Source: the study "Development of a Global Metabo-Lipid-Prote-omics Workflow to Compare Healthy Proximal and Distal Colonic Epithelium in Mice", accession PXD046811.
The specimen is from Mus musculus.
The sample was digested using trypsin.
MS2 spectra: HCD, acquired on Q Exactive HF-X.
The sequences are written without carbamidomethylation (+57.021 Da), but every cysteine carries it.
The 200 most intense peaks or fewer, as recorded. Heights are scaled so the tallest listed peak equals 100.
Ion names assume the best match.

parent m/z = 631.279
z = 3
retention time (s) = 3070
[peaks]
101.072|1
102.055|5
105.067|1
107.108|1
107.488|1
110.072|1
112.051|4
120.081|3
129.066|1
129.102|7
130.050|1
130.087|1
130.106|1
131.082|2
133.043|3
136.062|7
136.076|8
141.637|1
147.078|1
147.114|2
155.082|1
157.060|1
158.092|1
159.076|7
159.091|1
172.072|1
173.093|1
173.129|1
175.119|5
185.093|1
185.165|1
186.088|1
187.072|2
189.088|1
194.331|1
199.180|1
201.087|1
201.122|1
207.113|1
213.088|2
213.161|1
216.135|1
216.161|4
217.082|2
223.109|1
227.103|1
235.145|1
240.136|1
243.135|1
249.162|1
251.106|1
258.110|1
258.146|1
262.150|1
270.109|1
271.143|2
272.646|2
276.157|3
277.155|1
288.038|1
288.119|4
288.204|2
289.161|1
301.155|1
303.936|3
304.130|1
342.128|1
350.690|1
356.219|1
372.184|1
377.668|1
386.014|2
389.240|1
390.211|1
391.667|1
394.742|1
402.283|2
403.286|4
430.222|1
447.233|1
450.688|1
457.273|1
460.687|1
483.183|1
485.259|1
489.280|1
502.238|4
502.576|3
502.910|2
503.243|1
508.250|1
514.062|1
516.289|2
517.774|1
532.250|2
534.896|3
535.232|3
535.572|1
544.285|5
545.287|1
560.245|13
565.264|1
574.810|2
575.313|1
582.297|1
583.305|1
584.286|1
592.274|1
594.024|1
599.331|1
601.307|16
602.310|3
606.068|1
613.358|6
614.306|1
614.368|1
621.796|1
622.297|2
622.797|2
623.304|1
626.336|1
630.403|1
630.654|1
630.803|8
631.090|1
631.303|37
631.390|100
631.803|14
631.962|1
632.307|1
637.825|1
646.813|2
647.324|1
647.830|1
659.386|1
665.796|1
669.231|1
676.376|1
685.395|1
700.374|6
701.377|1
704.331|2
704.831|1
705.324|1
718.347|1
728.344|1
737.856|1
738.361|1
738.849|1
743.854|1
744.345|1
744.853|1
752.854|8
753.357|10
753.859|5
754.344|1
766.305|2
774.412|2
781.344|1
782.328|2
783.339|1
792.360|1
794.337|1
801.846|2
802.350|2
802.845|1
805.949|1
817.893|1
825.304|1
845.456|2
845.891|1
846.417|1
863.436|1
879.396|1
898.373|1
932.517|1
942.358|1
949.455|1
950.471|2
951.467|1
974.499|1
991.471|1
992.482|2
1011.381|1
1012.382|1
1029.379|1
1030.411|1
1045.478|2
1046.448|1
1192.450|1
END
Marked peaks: y_6 (601.307); Y immonium (136.076); y_7 (700.374); y_5 (544.285); y_1 (175.119); C(cam) immonium (133.043); y_6 iso1 (602.310); b_8 (782.328); y_5^2 (272.646); y_9 (950.471); y_8-17 (846.417); b_10-18 (1011.381); y_7 iso1 (701.377); b_10 (1029.379); y_8 (863.436); Q immonium (101.072); y_4 (447.233); b_11 (1192.450); b_9 (942.358); H immonium (110.072); y_5 iso1 (545.287); y_2 (262.150); y_9 iso1 (951.467); y_6^2 (301.155); y_6-17 (584.286); b_8^2 (391.667); b_10-18 iso1 (1012.382); b_5 (483.183); y_1-17 (158.092); y_7^2 (350.690); y_3 (390.211); internal ADA (258.110)
Best candidate: GGCHADALCSYVGPGQSR - very strong, 99%
Modifications: only the fixed ones; Bond coverage: 11 of 17; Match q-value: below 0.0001; Protein: Stabilin-1 (Stab1, Q8R4Y4); Protein positions: 915-932; Protein's organism: Mus musculus